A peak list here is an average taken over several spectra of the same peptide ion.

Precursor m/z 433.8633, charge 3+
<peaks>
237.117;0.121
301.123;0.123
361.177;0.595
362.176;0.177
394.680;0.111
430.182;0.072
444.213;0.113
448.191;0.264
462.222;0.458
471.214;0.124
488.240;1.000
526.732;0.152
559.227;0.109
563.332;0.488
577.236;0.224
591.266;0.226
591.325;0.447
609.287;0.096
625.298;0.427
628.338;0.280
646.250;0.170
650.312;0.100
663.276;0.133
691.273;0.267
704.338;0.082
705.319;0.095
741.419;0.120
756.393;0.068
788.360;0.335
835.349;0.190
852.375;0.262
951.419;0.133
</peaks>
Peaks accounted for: y3 at 361.177, y4 at 462.222, y5 at 609.287, y6 2+ at 362.176, y7 at 852.375, b3 at 448.191, b4 at 577.236, b5 at 691.273, y4-H2O at 444.213, y5-H2O at 591.266, y6-H2O at 705.319, y7-NH3 at 835.349, b3-H2O at 430.182, b4-H2O at 559.227, a5 at 663.276, int. YH at 301.123
Interpretation: FYHENFTADR
Posterior probability: 99%
Mods: none | Elemental formula: C59H78N16O18 | Share of listed intensity explained: 45% | Cleavages seen: 5 of 9

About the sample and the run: Sample origin: Zea mays. Fragmentation by CID.